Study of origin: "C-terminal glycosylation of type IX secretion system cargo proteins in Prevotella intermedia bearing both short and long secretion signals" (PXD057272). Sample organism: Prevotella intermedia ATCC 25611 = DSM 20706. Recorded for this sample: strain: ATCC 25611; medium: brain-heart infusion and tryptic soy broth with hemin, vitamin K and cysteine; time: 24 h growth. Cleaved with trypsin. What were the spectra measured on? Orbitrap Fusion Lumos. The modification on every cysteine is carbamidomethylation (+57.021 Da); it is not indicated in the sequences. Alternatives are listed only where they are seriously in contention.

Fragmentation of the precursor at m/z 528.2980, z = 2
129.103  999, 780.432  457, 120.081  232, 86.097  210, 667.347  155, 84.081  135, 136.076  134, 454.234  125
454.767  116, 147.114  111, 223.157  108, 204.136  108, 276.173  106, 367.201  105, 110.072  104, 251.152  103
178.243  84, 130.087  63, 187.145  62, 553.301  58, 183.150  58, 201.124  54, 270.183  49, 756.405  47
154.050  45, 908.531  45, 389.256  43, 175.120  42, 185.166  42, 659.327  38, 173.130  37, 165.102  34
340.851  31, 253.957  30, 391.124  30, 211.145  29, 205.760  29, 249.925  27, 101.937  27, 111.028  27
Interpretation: FKLNVSYGK
Estimated probability: 99%
Modified residues: none; Monoisotopic mass: 1054.5811 Da; Bonds covered: 8 of 8; Measured neutral mass: 1054.581 Da; Stretches of unproven order: none
Matched peaks: {"y1+ +K": 147.114, "y2+ +G": 204.136, "y3+ +Y": 367.201, "y4+ +S": 454.234, "y5+ +V": 553.301, "y6+ +N": 667.347, "y7+ +L": 780.432, "y8+ +K": 908.531, "y8++": 454.767, "b2+ +FK": 276.173, "b3+ +L": 389.256, "y1-H2O+": 129.103, "y1-NH3+": 130.087, "Imm-K-NH3": 84.081, "Imm-L/I": 86.097, "Imm-F": 120.081, "Imm-Y": 136.076}